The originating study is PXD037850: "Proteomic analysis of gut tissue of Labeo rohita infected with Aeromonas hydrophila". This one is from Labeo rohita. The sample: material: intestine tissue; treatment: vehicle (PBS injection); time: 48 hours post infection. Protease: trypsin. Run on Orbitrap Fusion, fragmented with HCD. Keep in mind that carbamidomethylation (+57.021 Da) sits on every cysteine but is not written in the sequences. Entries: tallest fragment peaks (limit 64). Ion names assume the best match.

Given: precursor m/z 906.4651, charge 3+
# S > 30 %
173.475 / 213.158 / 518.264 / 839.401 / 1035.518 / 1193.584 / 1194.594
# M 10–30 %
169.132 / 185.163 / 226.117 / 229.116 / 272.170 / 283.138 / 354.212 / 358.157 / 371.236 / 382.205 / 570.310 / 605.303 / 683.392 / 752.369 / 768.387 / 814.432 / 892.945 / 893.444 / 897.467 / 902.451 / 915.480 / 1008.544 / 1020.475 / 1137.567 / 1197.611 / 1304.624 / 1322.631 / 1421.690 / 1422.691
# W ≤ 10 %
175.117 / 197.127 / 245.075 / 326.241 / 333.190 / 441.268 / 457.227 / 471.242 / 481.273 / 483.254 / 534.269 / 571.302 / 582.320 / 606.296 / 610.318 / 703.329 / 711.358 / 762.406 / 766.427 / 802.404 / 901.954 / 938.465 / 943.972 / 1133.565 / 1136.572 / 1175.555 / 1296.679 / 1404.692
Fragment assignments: 333.190 y2, 534.269 y4, 605.303 y5, 752.369 y6, 839.401 y7, 938.465 y8, 1035.518 y9, 518.264 y9^2, 1136.572 y10, 1193.584 y11, 1322.631 y12, 1421.690 y13, 711.358 y13^2, 901.954 y17^2, 213.158 b2, 326.241 b3, 441.268 b4, 570.310 b5, 683.392 b6, 814.432 b7, 915.480 b8, 1197.611 b11, 1296.679 b12, 1304.624 y12-18, 892.945 y17-18^2, 893.444 y17-17^2, 943.972 y18-17^2, 897.467 b8-18, 185.163 a2, 169.132 internal PV-28, 197.127 internal PV, 226.117 internal PQ, 229.116 internal LD, 245.075 internal DE, 283.138 internal PQG, 358.157 internal LDE, 382.205 internal PQGV, 471.242 internal LLDE, 481.273 internal PQGVV, 610.318 internal PQGVVE, 902.451 y17^2 isotope, 1194.594 y11 isotope, 1422.691 y13 isotope
Rank 1: VLLDELMTPQGVVEGTPVSFANSWK
Est. probability: 0.99
Mods: none
Formula: C123H193N29O38S
Theoretical neutral mass: 2716.3782 Da
Explained intensity: 75%
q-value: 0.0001
Order not fixed by the main ion series: V1-L2, P9-G11, N22-S23, W24-K25